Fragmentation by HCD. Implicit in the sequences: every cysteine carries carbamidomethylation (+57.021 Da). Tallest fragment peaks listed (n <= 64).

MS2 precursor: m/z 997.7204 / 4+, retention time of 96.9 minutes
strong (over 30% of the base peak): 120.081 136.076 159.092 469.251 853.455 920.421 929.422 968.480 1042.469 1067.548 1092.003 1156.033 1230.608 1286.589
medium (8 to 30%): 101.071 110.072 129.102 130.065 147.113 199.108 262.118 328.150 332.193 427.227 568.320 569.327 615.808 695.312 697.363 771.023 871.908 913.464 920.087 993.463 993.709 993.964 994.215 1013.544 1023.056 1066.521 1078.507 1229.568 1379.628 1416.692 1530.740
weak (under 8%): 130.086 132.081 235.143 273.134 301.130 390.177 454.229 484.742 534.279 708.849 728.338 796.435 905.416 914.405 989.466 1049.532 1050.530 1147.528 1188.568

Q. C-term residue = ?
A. K (lysine).

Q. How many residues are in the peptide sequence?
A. 34 residues long.

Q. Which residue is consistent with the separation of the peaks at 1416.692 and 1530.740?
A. Here the gap is 114.048, a match for asparagine (N) with its residue mass of 114.043.

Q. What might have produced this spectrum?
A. (carb)-RTPEVTCVVVDVSQEDPEVQFNWYVDGVEVHNAK
Chance of being right: 0.99

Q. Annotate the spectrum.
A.
  147.113 y1
  332.193 y3
  469.251 y4
  568.320 y5
  697.363 y6
  796.435 y7
  853.455 y8
  427.227 y8^2
  968.480 y9
  484.742 y9^2
  1067.548 y10
  534.279 y10^2
  1230.608 y11
  615.808 y11^2
  1416.692 y12
  708.849 y12^2
  1530.740 y13
  871.908 b15^2
  929.422 b16^2
  1042.469 b18^2
  1092.003 b19^2
  1156.033 b20^2
  1229.568 b21^2
  1286.589 b22^2
  1379.628 b23^2
  129.102 y1-H2O
  130.086 y1-NH3
  1049.532 y10-H2O
  1050.530 y10-NH3
  920.421 b16-H2O^2
  1147.528 b20-NH3^2
  993.463 prec-NH3^4
  199.108 int(TP)
  262.118 int(FN)
  273.134 int(NW-CO)
  301.130 int(NW)
  328.150 int(TPE)
  390.177 int(QFN)
  454.229 int(PEVQ)
  101.071 imm Q
  110.072 imm H
  120.081 imm F
  136.076 imm Y
  159.092 imm W
  993.709 prec-NH3^4+i
  993.964 prec-NH3^4+2i
  994.215 prec-NH3^4+3i